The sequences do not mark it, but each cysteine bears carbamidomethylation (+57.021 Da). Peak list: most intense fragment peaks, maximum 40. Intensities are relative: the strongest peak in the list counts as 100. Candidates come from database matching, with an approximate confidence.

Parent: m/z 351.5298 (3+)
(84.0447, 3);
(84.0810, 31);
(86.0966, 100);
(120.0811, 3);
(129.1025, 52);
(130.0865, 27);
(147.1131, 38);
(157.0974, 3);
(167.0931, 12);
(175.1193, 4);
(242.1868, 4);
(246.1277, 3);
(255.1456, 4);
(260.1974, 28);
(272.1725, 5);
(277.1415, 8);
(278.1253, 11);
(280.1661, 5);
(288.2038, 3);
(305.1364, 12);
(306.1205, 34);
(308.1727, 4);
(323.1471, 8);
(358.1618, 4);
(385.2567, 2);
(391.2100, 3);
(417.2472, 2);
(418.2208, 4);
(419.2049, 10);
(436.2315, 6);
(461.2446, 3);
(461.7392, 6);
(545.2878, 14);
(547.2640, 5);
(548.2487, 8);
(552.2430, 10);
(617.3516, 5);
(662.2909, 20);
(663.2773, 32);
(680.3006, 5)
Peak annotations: 147.1131 (y1+), 260.1974 (y2+), 305.1364 (b5++), 680.3006 (b6+), 129.1025 (y1-H2O+), 130.0865 (y1-NH3+), 242.1868 (y2-H2O+), 385.2567 (y7-H3PO4++), 662.2909 (b6-H2O+), 663.2773 (b6-NH3+), 84.0447 (immonium E-H2O), 84.0810 (immonium K-NH3), 86.0966 (immonium L/I)
Likeliest peptide: KGT(ph)EIALIK
Match probability: 99%
Modifications: phosphorylation on T3
Elemental formula: C44H82N11O16P
Error: -0.3 ppm
Intensity explained: 65%
Measured neutral mass: 1051.568 Da

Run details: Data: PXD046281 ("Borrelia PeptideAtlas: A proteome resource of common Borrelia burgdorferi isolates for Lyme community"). The specimen is from Borreliella burgdorferi. The sample: run type: fraction series; strain: B31-5A4; extract: total proteome, high pH reversed-phase fractionation; fraction: fraction 10.